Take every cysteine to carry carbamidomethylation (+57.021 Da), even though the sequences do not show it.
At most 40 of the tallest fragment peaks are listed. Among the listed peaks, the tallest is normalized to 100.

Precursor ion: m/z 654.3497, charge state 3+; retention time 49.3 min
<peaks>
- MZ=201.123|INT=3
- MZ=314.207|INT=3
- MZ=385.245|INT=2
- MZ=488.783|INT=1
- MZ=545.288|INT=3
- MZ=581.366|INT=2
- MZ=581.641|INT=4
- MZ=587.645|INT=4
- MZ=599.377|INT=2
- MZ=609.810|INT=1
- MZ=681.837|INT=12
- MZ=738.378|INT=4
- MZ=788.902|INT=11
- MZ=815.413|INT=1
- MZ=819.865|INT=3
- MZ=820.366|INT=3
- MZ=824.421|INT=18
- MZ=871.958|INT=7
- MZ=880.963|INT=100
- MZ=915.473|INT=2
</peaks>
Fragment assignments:
201.123  b2
314.207  b3
385.245  b4
545.288  y9(2+)
581.366  b6-18
587.645  y16(3+)
599.377  b6
609.810  y10(2+)
681.837  y12(2+)
738.378  y13(2+)
788.902  y14(2+)
815.413  y15-18(2+)
824.421  y15(2+)
871.958  y16-18(2+)
880.963  y16(2+)
915.473  b17(2+)
Interpretation: TVLATLGSEPKNDRPSYI
Match probability: 90%
Modifications: none
Explained intensity: 94%
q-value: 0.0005

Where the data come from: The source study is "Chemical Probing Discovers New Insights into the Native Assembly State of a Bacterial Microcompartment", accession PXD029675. The biological source of the sample is Salmonella enterica subsp. enterica serovar Typhimurium str. LT2. Sample conditions: strain: LT2; treatment: DSSO cross-linker. The peptides result from digestion with trypsin. Acquired on Orbitrap Fusion Lumos with CID.